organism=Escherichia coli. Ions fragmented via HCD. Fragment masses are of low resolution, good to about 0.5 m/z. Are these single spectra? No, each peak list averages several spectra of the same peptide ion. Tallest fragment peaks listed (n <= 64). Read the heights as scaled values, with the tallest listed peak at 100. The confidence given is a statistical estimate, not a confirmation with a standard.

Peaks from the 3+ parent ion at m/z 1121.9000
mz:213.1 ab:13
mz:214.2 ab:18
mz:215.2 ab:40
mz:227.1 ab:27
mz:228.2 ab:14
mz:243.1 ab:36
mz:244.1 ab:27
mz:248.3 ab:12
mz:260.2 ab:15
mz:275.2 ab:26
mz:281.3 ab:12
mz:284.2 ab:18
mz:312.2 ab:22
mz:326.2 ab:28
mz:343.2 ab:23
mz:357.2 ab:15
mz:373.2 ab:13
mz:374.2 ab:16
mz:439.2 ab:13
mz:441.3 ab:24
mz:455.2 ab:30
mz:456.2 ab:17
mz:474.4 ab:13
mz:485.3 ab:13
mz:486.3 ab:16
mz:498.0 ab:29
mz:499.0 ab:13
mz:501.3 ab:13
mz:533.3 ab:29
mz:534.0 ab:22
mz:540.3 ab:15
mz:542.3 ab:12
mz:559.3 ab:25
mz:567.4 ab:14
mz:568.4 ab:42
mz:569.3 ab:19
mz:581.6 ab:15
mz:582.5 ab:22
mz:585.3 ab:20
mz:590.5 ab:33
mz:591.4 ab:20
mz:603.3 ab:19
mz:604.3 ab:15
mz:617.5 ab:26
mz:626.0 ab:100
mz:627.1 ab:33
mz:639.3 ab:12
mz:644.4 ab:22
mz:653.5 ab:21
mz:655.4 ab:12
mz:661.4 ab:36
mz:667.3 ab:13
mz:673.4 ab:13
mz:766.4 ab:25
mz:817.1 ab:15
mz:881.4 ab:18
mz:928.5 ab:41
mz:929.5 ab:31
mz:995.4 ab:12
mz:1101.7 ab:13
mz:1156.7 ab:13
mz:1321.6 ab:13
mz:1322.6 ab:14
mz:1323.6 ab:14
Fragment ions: 248.3 is y(2)+, 275.2 is b(2)+, 343.2 is y(3)-H2O+, 474.4 is y(4)+, 486.3 is b(4)-H2O+, 498.0 is b(8)++, 533.3 is b(9)++, 585.3 is y(5)-H2O+, 590.5 is b(10)++, 603.3 is y(5)+, 626.0 is b(11)++, 639.3 is a(5)+, 661.4 is b(12)++, 667.3 is b(5)+, 766.4 is b(6)+, 928.5 is y(8)+, 995.4 is b(18)++, 1156.7 is y(10)+, 1321.6 is b(12)+
Top hit: HHQTYVNNANAALESLPEFAN[Deamidated]LPVEELITK
How sure: 70%
Close rivals: HHQTYVN[Deamidated]NANAALESLPEFANLPVEELITK 15%; none of these 15%
These differ only in where the modification sits.
Source protein: Superoxide dismutase [Mn] (sodA, P00448)
Protein positions: 31-60